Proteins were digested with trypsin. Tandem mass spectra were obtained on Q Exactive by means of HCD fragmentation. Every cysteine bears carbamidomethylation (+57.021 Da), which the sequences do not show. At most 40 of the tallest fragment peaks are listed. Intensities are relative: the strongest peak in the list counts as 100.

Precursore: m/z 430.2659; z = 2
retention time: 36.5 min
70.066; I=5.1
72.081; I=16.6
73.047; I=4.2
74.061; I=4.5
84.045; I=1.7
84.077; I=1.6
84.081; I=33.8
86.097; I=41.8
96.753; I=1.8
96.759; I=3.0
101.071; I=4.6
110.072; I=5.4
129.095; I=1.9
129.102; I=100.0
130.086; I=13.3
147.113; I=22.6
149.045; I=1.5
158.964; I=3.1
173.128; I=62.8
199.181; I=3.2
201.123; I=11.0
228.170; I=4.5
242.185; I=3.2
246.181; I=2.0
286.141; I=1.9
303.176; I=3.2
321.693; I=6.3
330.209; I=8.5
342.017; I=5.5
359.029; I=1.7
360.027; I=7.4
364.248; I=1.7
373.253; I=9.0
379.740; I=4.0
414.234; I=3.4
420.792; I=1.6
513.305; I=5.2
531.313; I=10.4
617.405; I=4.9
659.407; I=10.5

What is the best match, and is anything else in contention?
TVKGEVVK (confidence 0.99)

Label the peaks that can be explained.
147.113 → y1
246.181 → y2
531.313 → y5
659.407 → y6
330.209 → y6++
379.740 → y7++
201.123 → b2
129.102 → y1-H2O
130.086 → y1-NH3
228.170 → y2-H2O
513.305 → y5-H2O
321.693 → y6-NH3++
74.061 → a1
173.128 → a2
286.141 → int(GEV)
414.234 → int(VKGE)
72.081 → V immonium
84.045 → E-H2O immonium
84.081 → K-NH3 immonium

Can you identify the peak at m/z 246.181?
The ion at m/z 246.181 is y2, corresponding to the last 2 residues (VK), charge 1+.